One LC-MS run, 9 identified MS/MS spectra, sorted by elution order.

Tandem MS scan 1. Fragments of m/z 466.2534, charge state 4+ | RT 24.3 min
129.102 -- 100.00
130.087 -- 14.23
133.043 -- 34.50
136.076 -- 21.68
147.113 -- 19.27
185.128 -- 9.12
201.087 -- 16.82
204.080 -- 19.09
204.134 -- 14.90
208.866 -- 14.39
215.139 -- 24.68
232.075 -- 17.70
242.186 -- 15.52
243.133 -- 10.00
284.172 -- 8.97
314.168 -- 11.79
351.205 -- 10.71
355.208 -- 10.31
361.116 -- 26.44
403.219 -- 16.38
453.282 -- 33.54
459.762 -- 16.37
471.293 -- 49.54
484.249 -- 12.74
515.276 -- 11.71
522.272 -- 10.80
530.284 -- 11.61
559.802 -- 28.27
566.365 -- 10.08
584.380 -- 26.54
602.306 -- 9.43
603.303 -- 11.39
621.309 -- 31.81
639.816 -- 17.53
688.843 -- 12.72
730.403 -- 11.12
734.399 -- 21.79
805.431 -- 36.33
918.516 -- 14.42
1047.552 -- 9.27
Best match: KLQTLC[+57.0215]AEIAIHEAHK 99%
Molecular formula: C81H136N24O24S
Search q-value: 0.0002
Assigned peaks: y1-H2O = 129.102; b4 = 471.293; y7 = 805.431; imm(C(cam)) = 133.043; b4-H2O = 453.282; y5 = 621.309; y10++ = 559.802; b5 = 584.380; int. C[+57.0215]AE = 361.116; int. TL = 215.139; y6 = 734.399; y1 = 147.113; int. C[+57.0215]A-CO = 204.080; int. C[+57.0215]A = 232.075; y11++ = 639.816; int. AE = 201.087; y7++ = 403.219; y8++ = 459.762; b2 = 242.186; y8 = 918.516; y1-NH3 = 130.087; y4 = 484.249; int. AEI = 314.168; y9-H2O++ = 515.276; y5-H2O = 603.303; y3 = 355.208; b5-H2O = 566.365; int. EI = 243.133; y9 = 1047.552; int. IA = 185.128; y2 = 284.172

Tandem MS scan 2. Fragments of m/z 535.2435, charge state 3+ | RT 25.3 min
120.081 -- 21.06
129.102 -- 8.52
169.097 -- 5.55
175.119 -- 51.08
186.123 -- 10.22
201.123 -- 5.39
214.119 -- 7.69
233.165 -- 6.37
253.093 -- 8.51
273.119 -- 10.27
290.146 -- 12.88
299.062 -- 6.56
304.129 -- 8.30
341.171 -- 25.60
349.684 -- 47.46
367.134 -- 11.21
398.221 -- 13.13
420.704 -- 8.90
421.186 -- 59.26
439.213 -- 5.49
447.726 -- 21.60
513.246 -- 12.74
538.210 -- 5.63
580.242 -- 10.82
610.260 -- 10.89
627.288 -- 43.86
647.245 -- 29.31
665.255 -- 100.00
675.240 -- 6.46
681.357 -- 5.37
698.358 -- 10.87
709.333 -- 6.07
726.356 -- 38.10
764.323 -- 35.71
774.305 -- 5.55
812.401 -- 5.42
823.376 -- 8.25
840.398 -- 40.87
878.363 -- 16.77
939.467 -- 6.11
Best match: FLHDNVNVEDMDR 99%
Molecular formula: C67H102N20O24S
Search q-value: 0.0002
Assigned peaks: y5 = 665.255; y3 = 421.186; y1 = 175.119; b5 = 627.288; b7 = 840.398; b6 = 726.356; y6 = 764.323; y5-H2O = 647.245; imm(F) = 120.081; y7 = 878.363; b3 = 398.221; y2 = 290.146; b4 = 513.246; int. HDN = 367.134; b5-NH3 = 610.260; a6 = 698.358; y2-NH3 = 273.119; int. NV-CO = 186.123; b7++ = 420.704; int. HD = 253.093; b7-NH3 = 823.376; int. NV = 214.119; a2 = 233.165; b8 = 939.467; b6-NH3 = 709.333; a7 = 812.401

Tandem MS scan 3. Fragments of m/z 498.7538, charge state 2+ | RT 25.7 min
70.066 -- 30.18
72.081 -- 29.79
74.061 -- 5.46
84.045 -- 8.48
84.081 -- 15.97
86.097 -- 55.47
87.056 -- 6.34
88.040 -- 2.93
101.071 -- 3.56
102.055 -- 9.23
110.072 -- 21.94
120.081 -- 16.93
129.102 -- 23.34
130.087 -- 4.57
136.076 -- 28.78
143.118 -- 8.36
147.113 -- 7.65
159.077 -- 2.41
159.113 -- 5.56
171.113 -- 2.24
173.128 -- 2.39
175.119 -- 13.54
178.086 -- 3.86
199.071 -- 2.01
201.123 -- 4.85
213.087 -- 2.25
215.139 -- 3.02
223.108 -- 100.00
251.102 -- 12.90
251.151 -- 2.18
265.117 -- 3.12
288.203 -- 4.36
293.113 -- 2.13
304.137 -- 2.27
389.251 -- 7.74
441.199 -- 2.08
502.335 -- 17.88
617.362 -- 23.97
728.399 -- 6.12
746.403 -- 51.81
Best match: SYEDLTIR 99%
Molecular formula: C43H69N11O16
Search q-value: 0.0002
Assigned peaks: a2 = 223.108; imm(L/I) = 86.097; y6 = 746.403; imm(Y) = 136.076; y5 = 617.362; y4 = 502.335; y1 = 175.119; b2 = 251.102; imm(E) = 102.055; imm(E-H2O) = 84.045; y3 = 389.251; y6-H2O = 728.399; imm(T) = 74.061; y2 = 288.203; int. YE-CO = 265.117; int. LT = 215.139; imm(D) = 88.040; int. YE = 293.113

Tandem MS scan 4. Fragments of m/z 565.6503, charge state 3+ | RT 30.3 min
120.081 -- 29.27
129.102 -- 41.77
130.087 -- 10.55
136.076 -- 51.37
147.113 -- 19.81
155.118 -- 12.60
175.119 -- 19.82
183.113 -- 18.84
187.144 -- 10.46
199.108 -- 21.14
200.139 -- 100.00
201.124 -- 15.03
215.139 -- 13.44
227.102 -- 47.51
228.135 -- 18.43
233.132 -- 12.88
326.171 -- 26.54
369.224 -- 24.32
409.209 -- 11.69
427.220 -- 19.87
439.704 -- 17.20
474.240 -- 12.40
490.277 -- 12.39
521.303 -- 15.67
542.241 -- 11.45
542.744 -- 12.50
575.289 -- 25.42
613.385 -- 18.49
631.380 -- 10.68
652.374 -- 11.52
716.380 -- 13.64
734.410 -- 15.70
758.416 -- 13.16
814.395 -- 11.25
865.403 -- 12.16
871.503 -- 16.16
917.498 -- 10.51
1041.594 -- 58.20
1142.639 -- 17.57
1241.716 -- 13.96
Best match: NLPEVTPEALEQVKK 90%
Molecular formula: C75H127N19O25
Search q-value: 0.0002
Assigned peaks: a2 = 200.139; y9 = 1041.594; y1-H2O = 129.102; int. PEV = 326.171; int. PEVT = 427.220; y1 = 147.113; b2 = 228.135; y10 = 1142.639; y13++ = 734.410; y9++ = 521.303; y11 = 1241.716; y5 = 631.380; y1-NH3 = 130.087

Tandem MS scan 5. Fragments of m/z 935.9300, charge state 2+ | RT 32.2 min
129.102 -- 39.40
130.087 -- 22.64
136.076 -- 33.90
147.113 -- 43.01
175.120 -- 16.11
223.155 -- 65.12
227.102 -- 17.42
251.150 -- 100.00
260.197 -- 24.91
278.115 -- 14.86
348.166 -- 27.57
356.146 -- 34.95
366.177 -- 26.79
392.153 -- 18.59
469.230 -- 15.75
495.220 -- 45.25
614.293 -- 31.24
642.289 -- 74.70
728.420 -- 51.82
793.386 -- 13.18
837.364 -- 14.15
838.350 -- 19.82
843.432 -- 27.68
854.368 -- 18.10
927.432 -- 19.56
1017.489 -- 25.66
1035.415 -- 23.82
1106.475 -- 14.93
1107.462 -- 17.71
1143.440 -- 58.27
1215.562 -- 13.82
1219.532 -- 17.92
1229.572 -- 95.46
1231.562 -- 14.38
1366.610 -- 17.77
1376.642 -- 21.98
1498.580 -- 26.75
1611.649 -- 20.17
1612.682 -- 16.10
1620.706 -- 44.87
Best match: HLDEFPDC[+57.0215]EPEELIK 99%
Molecular formula: C82H123N19O29S
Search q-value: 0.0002
Assigned peaks: b2 = 251.150; y10 = 1229.572; b5 = 642.289; a2 = 223.155; b9 = 1143.440; y6 = 728.420; b4 = 495.220; y13 = 1620.706; y1 = 147.113; y1-H2O = 129.102; int. EPE = 356.146; a5 = 614.293; b3-H2O = 348.166; b3 = 366.177; b12 = 1498.580; y8 = 1017.489; y2 = 260.197; y1-NH3 = 130.087; y11 = 1376.642; b7 = 854.368; int. EP = 227.102; int. PEEL = 469.230

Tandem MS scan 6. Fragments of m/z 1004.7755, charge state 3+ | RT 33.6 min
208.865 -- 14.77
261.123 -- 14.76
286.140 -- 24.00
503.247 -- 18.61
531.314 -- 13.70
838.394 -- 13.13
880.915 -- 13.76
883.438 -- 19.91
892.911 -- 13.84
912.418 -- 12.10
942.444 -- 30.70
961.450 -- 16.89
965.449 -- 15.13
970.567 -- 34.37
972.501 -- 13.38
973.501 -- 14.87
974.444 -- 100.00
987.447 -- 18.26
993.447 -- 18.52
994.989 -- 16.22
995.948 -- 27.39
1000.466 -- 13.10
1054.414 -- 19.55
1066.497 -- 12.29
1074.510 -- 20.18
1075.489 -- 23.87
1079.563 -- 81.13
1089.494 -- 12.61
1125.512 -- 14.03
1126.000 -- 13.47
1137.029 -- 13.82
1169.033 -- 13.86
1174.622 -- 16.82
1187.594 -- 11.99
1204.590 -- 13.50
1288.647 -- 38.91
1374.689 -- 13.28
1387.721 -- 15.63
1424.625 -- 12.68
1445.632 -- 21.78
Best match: IGDFNESTYYM[+15.9949]EGDTGHPVFQTQFGR 90%
Molecular formula: C133H186N34O45S
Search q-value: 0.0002
Assigned peaks: y9 = 1079.563; b3 = 286.140; y7 = 883.438; y17++ = 993.447; y17-CH4SO++ = 961.450; y19++ = 1125.512; y20++ = 1169.033; y12 = 1374.689; y15++ = 838.394

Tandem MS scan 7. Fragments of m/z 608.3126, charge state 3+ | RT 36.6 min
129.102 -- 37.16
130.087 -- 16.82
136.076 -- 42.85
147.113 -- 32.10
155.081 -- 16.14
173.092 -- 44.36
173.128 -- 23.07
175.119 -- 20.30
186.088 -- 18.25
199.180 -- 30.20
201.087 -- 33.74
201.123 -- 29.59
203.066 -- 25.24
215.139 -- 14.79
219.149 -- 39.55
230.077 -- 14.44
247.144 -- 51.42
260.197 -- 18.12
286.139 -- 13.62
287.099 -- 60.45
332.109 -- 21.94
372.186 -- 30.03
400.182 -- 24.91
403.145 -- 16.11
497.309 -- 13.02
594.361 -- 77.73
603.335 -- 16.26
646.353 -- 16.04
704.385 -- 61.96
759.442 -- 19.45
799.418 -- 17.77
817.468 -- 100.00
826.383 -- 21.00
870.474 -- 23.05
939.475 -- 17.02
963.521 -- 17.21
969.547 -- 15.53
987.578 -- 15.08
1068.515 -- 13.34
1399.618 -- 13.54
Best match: AENADVFIELM[+15.9949]KDAIK 90%
Molecular formula: C80H131N19O27S
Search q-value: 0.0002
Assigned peaks: a2 = 173.092; y1-H2O = 129.102; b2 = 201.087; y1 = 147.113; y2 = 260.197; y8 = 963.521; y1-NH3 = 130.087; y10-H2O++ = 603.335
Probable second peptide in the scan: ISLLDDTELTC[+57.0215]DFKR, charge 3, m/z 609.30; its peaks: y1 = 175.119; b2 = 201.123; y6 = 826.383; y7 = 939.475; y8 = 1068.515; y11 = 1399.618

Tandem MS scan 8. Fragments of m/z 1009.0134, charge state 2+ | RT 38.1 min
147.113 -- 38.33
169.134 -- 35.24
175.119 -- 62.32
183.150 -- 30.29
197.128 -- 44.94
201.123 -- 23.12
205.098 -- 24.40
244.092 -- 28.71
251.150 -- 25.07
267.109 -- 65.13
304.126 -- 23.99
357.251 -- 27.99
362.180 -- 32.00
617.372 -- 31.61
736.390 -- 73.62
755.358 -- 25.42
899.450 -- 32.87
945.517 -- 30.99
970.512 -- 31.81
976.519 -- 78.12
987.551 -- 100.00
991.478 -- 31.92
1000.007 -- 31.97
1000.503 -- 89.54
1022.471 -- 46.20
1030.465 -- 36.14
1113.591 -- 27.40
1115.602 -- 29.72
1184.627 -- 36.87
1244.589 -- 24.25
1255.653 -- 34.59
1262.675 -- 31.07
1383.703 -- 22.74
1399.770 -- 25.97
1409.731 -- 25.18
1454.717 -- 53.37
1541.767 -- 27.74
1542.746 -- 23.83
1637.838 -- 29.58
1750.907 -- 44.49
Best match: HELGGNFFQPTVLSDVTR 90%
Molecular formula: C90H137N25O28
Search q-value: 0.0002
Assigned peaks: y9 = 987.551; precursor-NH3++ = 1000.503; b2 = 267.109; y1 = 175.119; y16 = 1750.907; b9 = 1030.465; b3-H2O = 362.180; precursor-H2O++ = 1000.007; y9-NH3 = 970.512; y11 = 1262.675; y10 = 1115.602; y15 = 1637.838; b7 = 755.358; y12 = 1409.731; int. TV = 201.123

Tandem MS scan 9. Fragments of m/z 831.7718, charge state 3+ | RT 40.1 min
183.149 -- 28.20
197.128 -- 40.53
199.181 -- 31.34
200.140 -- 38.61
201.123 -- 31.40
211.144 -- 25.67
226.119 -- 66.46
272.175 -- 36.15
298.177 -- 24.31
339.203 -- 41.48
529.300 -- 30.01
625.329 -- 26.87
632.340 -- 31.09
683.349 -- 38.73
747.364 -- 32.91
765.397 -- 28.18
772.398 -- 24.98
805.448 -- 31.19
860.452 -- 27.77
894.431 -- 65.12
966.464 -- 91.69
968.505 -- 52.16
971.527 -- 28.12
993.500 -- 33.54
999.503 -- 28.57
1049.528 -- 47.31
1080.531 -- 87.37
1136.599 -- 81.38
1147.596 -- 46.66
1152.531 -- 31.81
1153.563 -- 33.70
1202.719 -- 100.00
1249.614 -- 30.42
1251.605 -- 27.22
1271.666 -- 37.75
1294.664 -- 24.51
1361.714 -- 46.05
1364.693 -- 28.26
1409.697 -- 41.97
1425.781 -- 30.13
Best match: AKPVTAQQFIDTLSVFDKDNAGK 90%
Molecular formula: C111H177N29O36
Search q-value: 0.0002
Assigned peaks: y10 = 1080.531; y8 = 894.431; y19++ = 1049.528; y21++ = 1147.596; y13 = 1409.697; b2 = 200.140; y9 = 993.500; y7 = 747.364; y6 = 632.340; y21+++ = 765.397; b9 = 971.527; int. PVTAQQ = 625.329; y12 = 1294.664; int. PVT = 298.177

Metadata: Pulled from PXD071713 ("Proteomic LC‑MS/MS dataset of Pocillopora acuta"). The biological material was derived from Pocillopora acuta. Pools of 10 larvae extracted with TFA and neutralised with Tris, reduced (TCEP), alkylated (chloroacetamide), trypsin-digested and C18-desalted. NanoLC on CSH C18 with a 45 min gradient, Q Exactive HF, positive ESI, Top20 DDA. The sample: material: whole larvae (pool of 10); time: stage 4 settler. Cleavage enzyme: trypsin. Fragmentation: HCD; instrument: Q Exactive HF.